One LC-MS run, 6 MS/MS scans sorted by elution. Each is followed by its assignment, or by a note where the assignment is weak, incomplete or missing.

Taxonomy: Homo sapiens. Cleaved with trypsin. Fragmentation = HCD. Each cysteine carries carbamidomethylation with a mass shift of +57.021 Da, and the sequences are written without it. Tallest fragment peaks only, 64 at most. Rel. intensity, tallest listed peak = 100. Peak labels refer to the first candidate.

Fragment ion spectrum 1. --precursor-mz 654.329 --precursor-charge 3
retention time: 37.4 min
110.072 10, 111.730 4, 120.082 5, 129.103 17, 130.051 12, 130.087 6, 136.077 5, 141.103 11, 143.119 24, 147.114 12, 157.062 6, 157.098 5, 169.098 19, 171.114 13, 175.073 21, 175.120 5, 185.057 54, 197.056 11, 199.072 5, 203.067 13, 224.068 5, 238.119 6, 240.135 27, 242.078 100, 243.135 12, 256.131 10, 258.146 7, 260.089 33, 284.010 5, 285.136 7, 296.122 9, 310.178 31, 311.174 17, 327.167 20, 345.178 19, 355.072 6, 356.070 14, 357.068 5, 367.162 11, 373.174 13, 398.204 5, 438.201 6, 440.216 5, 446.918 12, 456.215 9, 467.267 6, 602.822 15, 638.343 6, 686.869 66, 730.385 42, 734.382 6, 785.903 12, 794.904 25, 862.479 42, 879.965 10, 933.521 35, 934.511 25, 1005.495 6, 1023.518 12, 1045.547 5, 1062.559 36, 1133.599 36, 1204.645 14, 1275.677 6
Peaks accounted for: 147.11 (y1) | 310.18 (y2) | 862.48 (y7) | 933.52 (y8) | 467.27 (y8²⁺) | 1062.56 (y9) | 1133.60 (y10) | 1204.65 (y11) | 602.82 (y11²⁺) | 1275.68 (y12) | 638.34 (y12²⁺) | 686.87 (y13²⁺) | 730.39 (y14²⁺) | 794.90 (y15²⁺) | 879.97 (y17²⁺) | 203.07 (b2) | 260.09 (b3) | 373.17 (b4) | 129.10 (y1-H2O) | 130.09 (y1-NH3) | 1045.55 (y9-NH3) | 785.90 (y15-H2O²⁺) | 185.06 (b2-H2O) | 242.08 (b3-H2O) | 175.07 (a2) | 345.18 (a4) | 141.10 (internal-PA-CO) | 143.12 (internal-GL-CO) | 169.10 (internal-PA) | 171.11 (internal-GL) | 238.12 (internal-SPA-H2O) | 240.14 (internal-PAA) | 243.14 (internal-LE) | 256.13 (internal-SPA) | 258.15 (internal-SGL) | 311.17 (internal-PAAA) | 327.17 (internal-SPAA) | 440.22 (internal-PAAAE) | 136.08 (immonium Y)
Best candidate: DSGLESPAAAEAPLRGQ[+0.9840]YK
Estimated probability: 0.99

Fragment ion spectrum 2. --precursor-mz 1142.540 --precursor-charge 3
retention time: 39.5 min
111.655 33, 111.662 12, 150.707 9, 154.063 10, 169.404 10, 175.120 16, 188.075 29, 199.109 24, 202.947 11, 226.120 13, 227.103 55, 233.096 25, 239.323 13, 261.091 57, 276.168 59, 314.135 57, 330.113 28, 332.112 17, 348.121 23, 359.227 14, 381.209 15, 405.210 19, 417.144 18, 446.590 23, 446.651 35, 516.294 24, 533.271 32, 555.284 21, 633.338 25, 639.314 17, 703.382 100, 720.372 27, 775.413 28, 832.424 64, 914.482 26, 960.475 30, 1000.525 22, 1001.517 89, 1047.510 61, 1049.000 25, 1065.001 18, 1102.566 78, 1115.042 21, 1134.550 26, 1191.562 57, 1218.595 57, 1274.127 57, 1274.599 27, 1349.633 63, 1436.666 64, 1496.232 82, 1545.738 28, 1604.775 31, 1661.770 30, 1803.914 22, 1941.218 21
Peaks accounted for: 175.12 (y1) | 276.17 (y2) | 405.21 (y3) | 533.27 (y4) | 703.38 (y6) | 832.42 (y7) | 960.48 (y8) | 1047.51 (y9) | 1134.55 (y10) | 1191.56 (y11) | 1349.63 (y13) | 1436.67 (y14) | 1604.78 (y16) | 1661.77 (y17) | 1049.00 (y22²⁺) | 1218.60 (y25²⁺) | 261.09 (b2) | 348.12 (b3) | 1274.60 (y12-H2O) | 1274.13 (y26-NH3²⁺) | 330.11 (b3-H2O) | 417.14 (b4-H2O) | 233.10 (a2) | 199.11 (internal-PE-CO) | 226.12 (internal-QP) | 227.10 (internal-PE) | 314.14 (internal-SPE) | 633.34 (internal-PLEHGV)
Best candidate: MESSPESLQPLEHGVAAGPASGTGSSQEGLQETR picked at isotope +1
Estimated probability: 0.90

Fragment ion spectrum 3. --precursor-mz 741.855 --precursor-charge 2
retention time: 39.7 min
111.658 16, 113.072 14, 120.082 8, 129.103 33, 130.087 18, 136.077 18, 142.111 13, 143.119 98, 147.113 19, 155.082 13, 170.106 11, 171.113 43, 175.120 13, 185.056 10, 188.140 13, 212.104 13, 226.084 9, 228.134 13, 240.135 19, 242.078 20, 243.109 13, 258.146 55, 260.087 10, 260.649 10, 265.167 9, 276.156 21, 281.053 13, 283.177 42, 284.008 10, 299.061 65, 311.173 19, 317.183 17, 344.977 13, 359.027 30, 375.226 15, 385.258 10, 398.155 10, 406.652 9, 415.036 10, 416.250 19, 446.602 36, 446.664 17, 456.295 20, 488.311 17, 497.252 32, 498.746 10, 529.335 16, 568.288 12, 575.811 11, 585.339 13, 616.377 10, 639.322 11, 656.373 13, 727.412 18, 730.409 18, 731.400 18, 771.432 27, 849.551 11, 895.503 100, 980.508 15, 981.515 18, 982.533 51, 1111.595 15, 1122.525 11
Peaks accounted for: 147.11 (y1) | 276.16 (y2) | 375.23 (y3) | 488.31 (y4) | 730.41 (y6) | 980.51 (y8) | 171.11 (b2) | 228.13 (b3) | 129.10 (y1-H2O) | 130.09 (y1-NH3) | 258.15 (y2-H2O) | 1122.53 (y9-H2O) | 143.12 (a2) | 136.08 (immonium Y) | 981.52 (y8+i)
Best candidate: AVGNCSYNQLVEK picked at isotope +1
Estimated probability: 0.50
Other contenders: AVGN[+0.9840]CSYNQLVEK - 0.40
Probably co-isolated: DSGLESPAAAEAPLR, charge 2, m/z 742.38; its peaks: 175.12 (y1) | 260.09 (b3) | 385.26 (y3) | 456.30 (y4) | 585.34 (y5) | 656.37 (y6) | 727.41 (y7) | 895.50 (y9) | 982.53 (y10)

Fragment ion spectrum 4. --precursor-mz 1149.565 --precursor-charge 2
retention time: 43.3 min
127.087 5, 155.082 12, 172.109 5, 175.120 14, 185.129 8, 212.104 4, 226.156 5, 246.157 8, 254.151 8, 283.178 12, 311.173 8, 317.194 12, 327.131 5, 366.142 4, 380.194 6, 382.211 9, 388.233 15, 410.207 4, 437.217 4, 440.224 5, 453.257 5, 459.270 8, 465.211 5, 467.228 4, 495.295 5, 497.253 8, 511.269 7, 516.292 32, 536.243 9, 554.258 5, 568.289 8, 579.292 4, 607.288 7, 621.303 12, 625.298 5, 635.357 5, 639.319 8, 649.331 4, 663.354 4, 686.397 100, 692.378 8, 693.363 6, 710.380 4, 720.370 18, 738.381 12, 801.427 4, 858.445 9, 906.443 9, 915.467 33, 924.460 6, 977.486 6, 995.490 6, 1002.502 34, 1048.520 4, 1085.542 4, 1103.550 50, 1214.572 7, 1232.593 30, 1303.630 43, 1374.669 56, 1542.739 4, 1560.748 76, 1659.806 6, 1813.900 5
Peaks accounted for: 175.12 (y1) | 246.16 (y2) | 317.19 (y3) | 388.23 (y4) | 459.27 (y5) | 516.29 (y6) | 686.40 (y8) | 801.43 (y9) | 858.45 (y10) | 915.47 (y11) | 1002.50 (y12) | 1103.55 (y13) | 1232.59 (y14) | 1303.63 (y15) | 1374.67 (y16) | 1560.75 (y17) | 1659.81 (y18) | 1813.90 (y20) | 185.13 (b2) | 639.32 (b8) | 738.38 (b9) | 924.46 (b10) | 1085.54 (y13-H2O) | 1214.57 (y14-H2O) | 1542.74 (y17-H2O) | 410.21 (b5-H2O) | 467.23 (b6-H2O) | 621.30 (b8-H2O) | 720.37 (b9-H2O) | 906.44 (b10-H2O) | 977.49 (b11-H2O) | 1048.52 (b12-H2O) | 127.09 (internal-GP-CO) | 155.08 (internal-GP) | 212.10 (internal-GPG) | 254.15 (internal-PGV) | 311.17 (internal-GPGV) | 327.13 (internal-GDGP) | 511.27 (internal-PGVWA)
Best candidate: LAAGDGPGVWAAETSGGN[+0.9840]GLGAAAAR
Estimated probability: 0.99

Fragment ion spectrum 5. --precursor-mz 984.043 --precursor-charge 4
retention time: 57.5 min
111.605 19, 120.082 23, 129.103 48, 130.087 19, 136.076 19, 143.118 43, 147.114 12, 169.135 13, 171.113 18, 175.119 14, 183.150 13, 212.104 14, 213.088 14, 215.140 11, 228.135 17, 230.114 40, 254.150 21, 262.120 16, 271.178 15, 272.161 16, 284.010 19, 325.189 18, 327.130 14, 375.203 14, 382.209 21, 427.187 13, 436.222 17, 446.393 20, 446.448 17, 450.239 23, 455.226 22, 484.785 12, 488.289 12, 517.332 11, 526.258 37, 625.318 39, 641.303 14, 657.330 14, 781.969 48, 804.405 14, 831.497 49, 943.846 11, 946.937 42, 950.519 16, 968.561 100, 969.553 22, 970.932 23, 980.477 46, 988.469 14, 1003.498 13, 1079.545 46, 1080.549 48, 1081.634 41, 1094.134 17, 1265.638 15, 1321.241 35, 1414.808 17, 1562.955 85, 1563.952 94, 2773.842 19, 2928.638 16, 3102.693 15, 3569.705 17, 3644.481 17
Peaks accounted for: 147.11 (y1) | 517.33 (y5) | 831.50 (y8) | 968.56 (y9) | 484.79 (y9²⁺) | 1081.63 (y10) | 1562.96 (y15) | 781.97 (y15²⁺) | 1094.13 (y21²⁺) | 1321.24 (y25²⁺) | 171.11 (b2) | 272.16 (b3) | 129.10 (y1-H2O) | 130.09 (y1-NH3) | 215.14 (y4-NH3²⁺) | 254.15 (b3-H2O) | 382.21 (b4-H2O) | 657.33 (b7-H2O) | 143.12 (a2) | 262.12 (internal-FGG) | 327.13 (internal-PDN) | 375.20 (internal-GGFL) | 427.19 (internal-PAEE) | 455.23 (internal-PDNK) | 526.26 (internal-PAEEV) | 625.32 (internal-PAEEVV) | 120.08 (immonium F) | 1563.95 (y15+i)
Best candidate: GLTQAFGGFLIWPDNKPAEEVVPASILLHSNIASLVK picked at isotope +1
Estimated probability: 0.90

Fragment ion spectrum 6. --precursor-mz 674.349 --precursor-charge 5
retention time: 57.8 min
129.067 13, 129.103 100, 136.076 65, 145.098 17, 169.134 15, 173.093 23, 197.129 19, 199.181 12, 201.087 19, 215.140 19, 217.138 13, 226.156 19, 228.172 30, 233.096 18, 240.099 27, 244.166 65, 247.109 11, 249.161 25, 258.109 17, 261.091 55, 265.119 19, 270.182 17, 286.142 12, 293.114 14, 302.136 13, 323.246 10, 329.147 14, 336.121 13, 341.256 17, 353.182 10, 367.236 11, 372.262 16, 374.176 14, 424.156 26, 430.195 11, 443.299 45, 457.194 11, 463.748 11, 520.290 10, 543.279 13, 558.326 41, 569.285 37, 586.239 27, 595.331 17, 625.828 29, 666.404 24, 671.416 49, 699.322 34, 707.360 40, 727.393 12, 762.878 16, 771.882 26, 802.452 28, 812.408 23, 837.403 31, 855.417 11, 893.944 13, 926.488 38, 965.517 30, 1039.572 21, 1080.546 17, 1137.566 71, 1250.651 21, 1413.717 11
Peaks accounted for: 244.17 (y2) | 372.26 (y3) | 443.30 (y4) | 558.33 (y5) | 671.42 (y6) | 802.45 (y7) | 965.52 (y8) | 1080.55 (y9) | 1137.57 (y10) | 569.29 (y10²⁺) | 1250.65 (y11) | 625.83 (y11²⁺) | 1413.72 (y12) | 707.36 (y12²⁺) | 771.88 (y13²⁺) | 837.40 (y14²⁺) | 893.94 (y15²⁺) | 228.17 (b2) | 341.26 (b3) | 666.40 (b6) | 926.49 (b8) | 463.75 (b8²⁺) | 1039.57 (b9) | 520.29 (b9²⁺) | 727.39 (b13²⁺) | 129.10 (y1-H2O) | 226.16 (y2-H2O) | 762.88 (y13-H2O²⁺) | 323.25 (b3-H2O) | 145.10 (internal-TA-CO) | 173.09 (internal-TA) | 197.13 (internal-IT-H2O) | 201.09 (internal-AE) | 215.14 (internal-IT) | 233.10 (internal-ME-CO) | 240.10 (internal-EQ-H2O) | 258.11 (internal-EQ) | 261.09 (internal-ME) | 265.12 (internal-EY-CO) | 286.14 (internal-LGD) | 293.11 (internal-EY) | 302.14 (internal-TAE) | 329.15 (internal-AEQ) | 336.12 (internal-GDY) | 374.18 (internal-MEI) | 424.16 (internal-MEY) | 430.20 (internal-TAEQ) | 457.19 (internal-PPMM) | 586.24 (internal-PPMME) | 699.32 (internal-PPMMEI) | 136.08 (immonium Y)
Best candidate: VKLPPMMEIITAEQLMEYLGDYMLDAKPK
Estimated probability: 0.99